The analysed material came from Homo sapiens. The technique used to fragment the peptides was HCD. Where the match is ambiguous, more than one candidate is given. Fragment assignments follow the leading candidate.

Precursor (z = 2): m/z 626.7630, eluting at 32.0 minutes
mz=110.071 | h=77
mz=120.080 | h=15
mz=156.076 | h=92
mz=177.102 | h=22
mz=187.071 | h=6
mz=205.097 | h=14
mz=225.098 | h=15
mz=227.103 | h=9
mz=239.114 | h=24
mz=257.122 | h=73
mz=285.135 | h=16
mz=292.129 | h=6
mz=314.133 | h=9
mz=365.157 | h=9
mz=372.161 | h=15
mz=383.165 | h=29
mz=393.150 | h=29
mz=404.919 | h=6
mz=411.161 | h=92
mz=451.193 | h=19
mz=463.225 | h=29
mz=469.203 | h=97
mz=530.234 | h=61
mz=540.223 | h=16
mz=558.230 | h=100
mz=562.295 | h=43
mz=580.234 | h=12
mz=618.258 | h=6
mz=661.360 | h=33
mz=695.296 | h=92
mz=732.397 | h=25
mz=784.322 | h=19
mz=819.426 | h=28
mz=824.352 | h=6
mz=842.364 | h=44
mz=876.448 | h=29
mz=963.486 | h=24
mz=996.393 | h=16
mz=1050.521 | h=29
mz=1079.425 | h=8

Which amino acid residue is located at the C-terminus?
Histidine [H].

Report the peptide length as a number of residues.
11 residues long.

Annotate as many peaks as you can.
156.076: y_1+ +H; 257.122: y_2+ +T; 469.203: y_4+ +PD; 695.296: y_6+ +PE; 842.364: y_7+ +F; 187.071: b_2+ +DA; 411.161: b_4+ +SH; 558.230: b_5+ +F; 784.322: b_7+ +PE; 996.393: b_9+ +PD; 239.114: y_2-H2O+; 451.193: y_4-H2O+; 580.234: y_5-H2O+; 824.352: y_7-H2O+; 393.150: b_4-H2O+; 540.223: b_5-H2O+; 383.165: a_4+; 530.234: a_5+; 225.098: internal SH; 227.103: internal PE; 285.135: internal HF; 314.133: internal PDT; 110.071: immonium H; 120.080: immonium F

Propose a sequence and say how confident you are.
DASHFPEPDTH
Confidence in the match: very high, 99%

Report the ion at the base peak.
You are looking at b_5+ at m/z 558.230, which corresponds to the first 5 residues (DASHF), charge 1+.

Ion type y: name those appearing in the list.
y1, y2, y4, y6 and y7.

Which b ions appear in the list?
b2, b4, b5, b7 and b9.